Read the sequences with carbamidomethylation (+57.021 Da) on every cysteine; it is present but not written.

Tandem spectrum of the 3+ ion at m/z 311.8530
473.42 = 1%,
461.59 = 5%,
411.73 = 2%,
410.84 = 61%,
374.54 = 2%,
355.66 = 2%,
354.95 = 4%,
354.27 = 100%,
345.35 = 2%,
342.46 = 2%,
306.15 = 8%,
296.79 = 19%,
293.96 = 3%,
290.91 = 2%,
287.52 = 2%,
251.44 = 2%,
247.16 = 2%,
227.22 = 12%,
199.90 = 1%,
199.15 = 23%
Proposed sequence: LIDMSVKK
How sure: 98%
Chemical formula: C41H76N10O12S
Intensity explained: 83%
Backbone bonds with an ion: 5 of 7
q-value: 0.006
From protein: ATP synthase subunit delta, chloroplastic (ATPD, Q9SSS9)
Position in protein: 209-216
Protein's organism: Arabidopsis thaliana
Observed mass: 932.537 Da
Residues the ladder does not order: V6-K8
Identified fragments:
b2: 227.22
y5++: 296.79
parent-H2O+++: 306.15
b3: 342.46
y6-H2O++: 345.35
y6++: 354.27
y3: 374.54
y7++: 410.84
y4: 461.59

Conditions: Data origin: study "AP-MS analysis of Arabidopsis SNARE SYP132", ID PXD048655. Organism(s): Arabidopsis thaliana. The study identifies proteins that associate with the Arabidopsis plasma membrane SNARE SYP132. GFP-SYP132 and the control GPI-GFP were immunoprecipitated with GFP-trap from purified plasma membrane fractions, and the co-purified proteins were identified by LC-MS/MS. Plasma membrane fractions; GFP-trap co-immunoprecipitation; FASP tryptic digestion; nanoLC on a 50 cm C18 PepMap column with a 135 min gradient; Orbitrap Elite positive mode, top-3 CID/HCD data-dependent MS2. Enzymatic digestion was performed using trypsin. The peptide ions were fragmented by CID; the mass spectrometer was LTQ Orbitrap Elite. The fragment scans are low resolution (about ±0.5 m/z).